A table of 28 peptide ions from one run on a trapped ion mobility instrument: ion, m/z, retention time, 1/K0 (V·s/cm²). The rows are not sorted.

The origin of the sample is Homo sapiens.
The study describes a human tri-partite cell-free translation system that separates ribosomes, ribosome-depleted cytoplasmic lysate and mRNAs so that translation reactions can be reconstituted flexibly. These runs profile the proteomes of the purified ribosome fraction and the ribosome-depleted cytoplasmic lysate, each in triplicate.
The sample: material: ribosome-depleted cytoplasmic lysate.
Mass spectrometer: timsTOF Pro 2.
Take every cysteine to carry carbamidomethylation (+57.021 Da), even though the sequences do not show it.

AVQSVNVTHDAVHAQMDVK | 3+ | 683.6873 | 39.7 min | 0.942
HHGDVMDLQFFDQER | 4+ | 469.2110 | 69.9 min | 0.793
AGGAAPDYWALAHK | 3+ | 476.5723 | 53.6 min | 0.747
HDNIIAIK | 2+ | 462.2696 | 32.2 min | 0.846
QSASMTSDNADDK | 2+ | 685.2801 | 10.4 min | 0.932
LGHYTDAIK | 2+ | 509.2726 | 24.7 min | 0.843
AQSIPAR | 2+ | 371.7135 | 13.7 min | 0.718
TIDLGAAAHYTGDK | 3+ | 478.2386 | 48.0 min | 0.794
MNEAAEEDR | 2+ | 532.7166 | 10.1 min | 0.830
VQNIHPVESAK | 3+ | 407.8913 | 16.7 min | 0.764
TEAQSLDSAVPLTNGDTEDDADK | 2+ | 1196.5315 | 59.8 min | 1.225
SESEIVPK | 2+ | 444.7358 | 23.0 min | 0.763
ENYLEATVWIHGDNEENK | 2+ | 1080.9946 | 72.4 min | 1.206
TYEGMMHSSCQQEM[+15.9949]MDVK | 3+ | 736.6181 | 39.2 min | 0.888
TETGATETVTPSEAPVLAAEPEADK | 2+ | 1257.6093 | 66.6 min | 1.334
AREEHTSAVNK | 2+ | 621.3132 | 6.8 min | 0.883
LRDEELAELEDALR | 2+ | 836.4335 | 79.4 min | 1.072
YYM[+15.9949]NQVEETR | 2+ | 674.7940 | 21.0 min | 0.939
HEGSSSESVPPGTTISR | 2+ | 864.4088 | 25.4 min | 1.038
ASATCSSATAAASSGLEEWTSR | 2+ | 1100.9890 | 64.5 min | 1.233
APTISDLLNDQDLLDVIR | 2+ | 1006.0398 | 104.8 min | 1.187
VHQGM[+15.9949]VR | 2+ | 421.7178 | 6.5 min | 0.776
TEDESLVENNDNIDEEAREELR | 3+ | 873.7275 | 59.3 min | 0.971
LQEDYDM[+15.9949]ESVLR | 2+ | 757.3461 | 48.8 min | 0.993
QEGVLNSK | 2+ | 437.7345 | 14.5 min | 0.777
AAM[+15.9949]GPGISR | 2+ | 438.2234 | 15.0 min | 0.769
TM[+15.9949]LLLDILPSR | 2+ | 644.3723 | 96.3 min | 0.927
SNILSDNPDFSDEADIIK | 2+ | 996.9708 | 82.0 min | 1.161